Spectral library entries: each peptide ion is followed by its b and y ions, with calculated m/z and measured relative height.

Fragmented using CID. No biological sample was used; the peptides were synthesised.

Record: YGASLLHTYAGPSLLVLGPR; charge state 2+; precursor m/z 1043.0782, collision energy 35
1813.985; 2 "b18" / 1756.963; 7 "b17" / 1643.879; 5 "b16"
1593.911; 11 "y15" / 1544.811; 4 "b15" / 1480.827; 67 "y14"
1431.727; 3 "b14" / 1343.768; 83 "y13" / 1318.643; 1 "b13"
1242.720; 77 "y12" / 1231.611; 3 "b12" / 1134.558; 22 "b11"
1079.657; 82 "y11" / 1077.536; 41 "b10" / 1008.620; 100 "y10"
1006.499; 30 "b9" / 961.547; 10 "y19(2+)" / 956.022; 2 "b19(2+)"
951.599; 42 "y9" / 933.036; 3 "y18(2+)" / 897.517; 11 "y17(2+)"
878.985; 2 "b17(2+)" / 854.546; 7 "y8" / 854.001; 2 "y16(2+)"
843.436; 26 "b8" / 797.459; 8 "y15(2+)" / 767.514; 7 "y7"
742.388; 34 "b7" / 740.917; 11 "y14(2+)" / 654.430; 9 "y6"
605.329; 4 "b6" / 567.783; 2 "b11(2+)" / 541.346; 9 "y5"
539.272; 1 "b10(2+)" / 492.245; 3 "b5" / 442.277; 10 "y4"
379.161; 1 "b4" / 329.193; 4 "y3"

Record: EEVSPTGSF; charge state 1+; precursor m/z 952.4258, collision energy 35
787.347; 39 "b8" / 700.315; 11 "b7" / 694.341; 13 "y7"
643.293; 6 "b6" / 595.272; 48 "y6" / 508.240; 100 "y5"
445.193; 1 "b4"

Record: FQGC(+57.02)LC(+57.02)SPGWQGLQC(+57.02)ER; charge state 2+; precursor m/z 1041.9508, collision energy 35
1908.783; 3 "b16" / 1807.767; 4 "y15" / 1779.740; 2 "b15"
1619.709; 7 "b14" / 1590.715; 7 "y13" / 1491.651; 8 "b13"
1477.631; 22 "y12" / 1378.567; 2 "b12" / 1321.545; 15 "b11"
1317.600; 45 "y11" / 1230.568; 100 "y10" / 1193.487; 13 "b10"
1133.516; 7 "y9" / 1076.494; 8 "y8" / 1007.407; 3 "b9"
968.417; 3 "y16(2+)" / 950.386; 1 "b8" / 904.387; 28 "y15(2+)"
890.415; 32 "y7" / 875.877; 3 "y14(2+)" / 853.333; 13 "b7"
795.861; 2 "y13(2+)" / 766.301; 7 "b6" / 762.356; 43 "y6"
739.319; 1 "y12(2+)" / 705.335; 5 "y5" / 606.270; 3 "b5"
592.251; 14 "y4" / 493.186; 2 "b4" / 464.192; 10 "y3"

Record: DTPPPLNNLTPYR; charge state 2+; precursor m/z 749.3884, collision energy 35
1184.642; 2 "y10" / 1063.542; 2 "b10" / 691.875; 2 "y12(2+)"
641.351; 100 "y11(2+)" / 592.825; 1 "y10(2+)" / 536.283; 2 "y4"
435.235; 5 "y3"

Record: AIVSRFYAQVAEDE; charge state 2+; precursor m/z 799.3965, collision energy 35
1413.664; 1 "y12" / 1335.706; 19 "b12" / 1314.596; 3 "y11"
1206.663; 47 "b11" / 1135.626; 100 "b10" / 1071.463; 5 "y9"
1036.557; 76 "b9" / 924.395; 6 "y8" / 908.499; 37 "b8"
837.462; 52 "b7" / 763.878; 8 "y13(2+)" / 761.331; 36 "y7"
725.870; 44 "b13(2+)" / 707.336; 7 "y12(2+)" / 690.294; 27 "y6"
674.398; 12 "b6" / 668.356; 51 "b12(2+)" / 657.802; 2 "y11(2+)"
614.286; 5 "y10(2+)" / 603.835; 35 "b11(2+)" / 568.317; 32 "b10(2+)"
562.235; 35 "y5" / 527.330; 9 "b5" / 518.782; 11 "b9(2+)"
463.167; 35 "y4" / 454.753; 2 "b8(2+)" / 392.130; 9 "y3"
371.229; 3 "b4" / 284.197; 2 "b3" / 263.087; 12 "y2"